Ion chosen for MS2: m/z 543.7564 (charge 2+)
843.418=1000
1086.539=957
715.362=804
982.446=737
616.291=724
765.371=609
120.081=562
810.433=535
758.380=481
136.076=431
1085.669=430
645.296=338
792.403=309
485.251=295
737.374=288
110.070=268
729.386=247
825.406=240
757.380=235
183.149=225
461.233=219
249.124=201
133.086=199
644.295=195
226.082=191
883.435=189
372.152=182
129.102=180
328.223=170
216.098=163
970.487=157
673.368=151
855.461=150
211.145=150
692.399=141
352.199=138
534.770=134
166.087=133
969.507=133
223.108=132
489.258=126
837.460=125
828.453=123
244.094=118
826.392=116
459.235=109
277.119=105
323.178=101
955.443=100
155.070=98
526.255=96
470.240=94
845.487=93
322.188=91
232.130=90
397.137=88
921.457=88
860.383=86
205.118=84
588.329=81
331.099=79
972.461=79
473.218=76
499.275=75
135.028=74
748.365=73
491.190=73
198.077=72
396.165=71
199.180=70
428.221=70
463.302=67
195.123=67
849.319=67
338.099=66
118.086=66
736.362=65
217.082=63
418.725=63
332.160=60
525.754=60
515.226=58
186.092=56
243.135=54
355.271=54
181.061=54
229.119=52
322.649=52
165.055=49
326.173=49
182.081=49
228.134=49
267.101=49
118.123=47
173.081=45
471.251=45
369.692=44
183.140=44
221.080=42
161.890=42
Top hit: NEQVMYRF (near certain, 99%)
PTMs: none
Formula: C48H71N13O14S
Error: +1.7 ppm
Cleavages seen: 7 of 7
Protein: Phosphatidylinositol 3,4,5-trisphosphate-dependent Rac exchanger 1 protein (PREX1, Q8TCU6)
Species: Homo sapiens
Observed mass: 1085.498 Da
Residues whose order the peaks leave open: none
Peak identities: 843.418 = y6+; 715.362 = y5+; 616.291 = y4+; 120.081 = imm F; 136.076 = imm Y; 485.251 = y3+; 226.082 = b2-H2O+; 372.152 = b3+; 216.098 = a2+; 166.087 = y1+; 244.094 = b2+; 826.392 = y6-NH3+; 955.443 = y7-NH3+; 322.188 = y2+; 972.461 = y7+

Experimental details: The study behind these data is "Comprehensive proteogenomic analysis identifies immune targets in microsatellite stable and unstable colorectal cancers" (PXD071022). The sample material stems from Homo sapiens. Experimental condition: material: primary tumor tissue (rectum); clinical group: rectum adenocarcinoma; extract: HLA class I peptides (W6/32 immunoprecipitation). Which protease was used? None; the peptides were measured undigested. Measurements were performed with Orbitrap Ascend as the instrument.